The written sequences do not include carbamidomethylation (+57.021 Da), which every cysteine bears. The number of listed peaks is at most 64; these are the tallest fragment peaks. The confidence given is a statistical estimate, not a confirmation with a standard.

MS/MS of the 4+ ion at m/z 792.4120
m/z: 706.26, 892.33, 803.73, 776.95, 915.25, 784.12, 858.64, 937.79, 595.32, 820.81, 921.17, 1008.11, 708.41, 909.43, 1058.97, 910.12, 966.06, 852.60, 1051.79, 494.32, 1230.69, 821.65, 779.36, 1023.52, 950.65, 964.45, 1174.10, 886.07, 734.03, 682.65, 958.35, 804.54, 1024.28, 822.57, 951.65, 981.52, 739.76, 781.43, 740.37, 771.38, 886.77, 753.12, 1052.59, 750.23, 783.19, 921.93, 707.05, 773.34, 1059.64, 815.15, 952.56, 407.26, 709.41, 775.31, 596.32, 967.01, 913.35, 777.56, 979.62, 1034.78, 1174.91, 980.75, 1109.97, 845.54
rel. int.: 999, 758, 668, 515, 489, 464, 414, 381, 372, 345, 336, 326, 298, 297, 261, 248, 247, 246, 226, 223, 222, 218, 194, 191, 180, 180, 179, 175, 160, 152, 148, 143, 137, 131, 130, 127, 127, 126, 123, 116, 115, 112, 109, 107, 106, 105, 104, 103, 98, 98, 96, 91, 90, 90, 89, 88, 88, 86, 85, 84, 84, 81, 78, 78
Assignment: GPIHFNLPFRDPLTPDLNATELLTSEMK
Posterior probability: 0.99
Molecular formula: C143H224N36O43S | Matched intensity: 41% | Backbone bonds with an ion: 12 of 27 | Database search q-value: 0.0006 | Protein: 2-succinyl-5-enolpyruvyl-6-hydroxy-3-cyclohexene-1-carboxylate synthase (menD, A6QFQ3) | Protein positions: 167-194 | Measured neutral mass: 3165.619 Da | Residues the ladder does not order: G1-L7, P8-F9, R10-L13, P15-D16, N18-A19, E21-L22, E26-K28
Marked peaks: 407.26 y3, 494.32 y4, 595.32 y5, 708.41 y6, 950.65 y8, 1051.79 y9, 781.43 y14²⁺, 779.36 b7, 1023.52 b9, 753.12 b13²⁺, 803.73 b14²⁺, 909.43 b16²⁺, 966.06 b17²⁺, 1058.97 b19²⁺, 706.26 b19³⁺, 820.81 b22³⁺, 921.17 b25³⁺, 596.32 y5 iso1, 709.41 y6 iso1, 951.65 y8 iso1, 1052.59 y9 iso1

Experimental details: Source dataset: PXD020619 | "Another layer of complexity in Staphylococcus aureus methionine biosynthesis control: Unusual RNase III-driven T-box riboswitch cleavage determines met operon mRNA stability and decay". The sample was taken from Staphylococcus aureus subsp. aureus str. Newman. The sample: strain: Newman; material: cells; medium: chemically defined medium without methionine; treatment: methionine addition after methionine deprivation; dose: 10 mM methionine; time: 240 min after methionine addition; method: Orbitrap Elite, label-free. Digestion: trypsin. Fragmentation method: CID. Low-resolution MS/MS; allow 0.5 m/z on fragment masses.